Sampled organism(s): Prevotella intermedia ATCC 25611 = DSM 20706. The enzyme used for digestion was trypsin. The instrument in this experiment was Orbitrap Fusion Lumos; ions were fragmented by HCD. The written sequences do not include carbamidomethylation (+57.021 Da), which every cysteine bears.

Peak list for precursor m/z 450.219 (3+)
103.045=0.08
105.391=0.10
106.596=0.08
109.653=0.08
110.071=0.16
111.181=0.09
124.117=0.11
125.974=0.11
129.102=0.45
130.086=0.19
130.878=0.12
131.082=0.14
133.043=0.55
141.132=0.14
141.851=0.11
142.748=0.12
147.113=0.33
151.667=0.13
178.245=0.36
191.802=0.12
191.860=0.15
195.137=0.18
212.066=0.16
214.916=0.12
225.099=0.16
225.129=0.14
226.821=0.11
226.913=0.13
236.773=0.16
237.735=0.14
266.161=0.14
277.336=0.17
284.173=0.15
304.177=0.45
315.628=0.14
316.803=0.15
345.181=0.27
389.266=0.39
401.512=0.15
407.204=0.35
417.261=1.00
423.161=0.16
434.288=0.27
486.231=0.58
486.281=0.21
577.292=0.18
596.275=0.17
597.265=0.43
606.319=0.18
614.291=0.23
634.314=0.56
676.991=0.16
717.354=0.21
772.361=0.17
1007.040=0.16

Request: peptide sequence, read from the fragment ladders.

A neutral mass of 1347.635 Da follows from the precursor at m/z 450.219 with charge 3+.

y series, read from the C-terminus, starting from water plus a proton (19.018):
y1 147.113: +128.095 = K
y2 284.173: +137.060 = H
y4 486.231: +202.058 = perhaps A + M, or D + S (order unknown)
y5 614.291: +128.060 = Q
y7 772.361: +158.070 = perhaps A + S, or G + T (order unknown)
Intact peptide (MH+) less the final y ion: 576.28 = a gap of unknown composition

Here is the b series, read from the N-terminus and starting from a proton (1.007):
b2 304.177: +303.170 = perhaps F + R (order unknown)
b3 417.261: +113.084 = L/I
b4 577.292: +160.031 = C(+57.02)
b5 634.314: +57.022 = G

Joining the ladders at b 634.314 and y 614.291: 101.04 = T

Together the steps give [303.170]LCGTQ[202.058]HK, with each open stretch written as its mass. L stands for leucine or isoleucine, which have the same mass.

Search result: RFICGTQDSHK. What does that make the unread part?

RF accounts for the 303.170 gap (calc. 303.170).
DS accounts for the 202.058 gap (calc. 202.059).
Whole peptide: calculated 1347.635 Da, measured 1347.635.

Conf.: almost certain
Labelled peaks: 110.07 = immonium H, 129.10 = y1-H2O, 130.09 = y1-NH3, 133.04 = immonium C(cam), 147.11 = y1, 225.10 = int. SH, 266.16 = y2-H2O, 284.17 = y2, 304.18 = b2, 389.27 = a3, 417.26 = b3, 486.23 = y4, 577.29 = b4, 596.28 = y5-H2O, 597.27 = y5-NH3, 606.32 = a5, 614.29 = y5, 634.31 = b5, 717.35 = b6-H2O, 772.36 = y7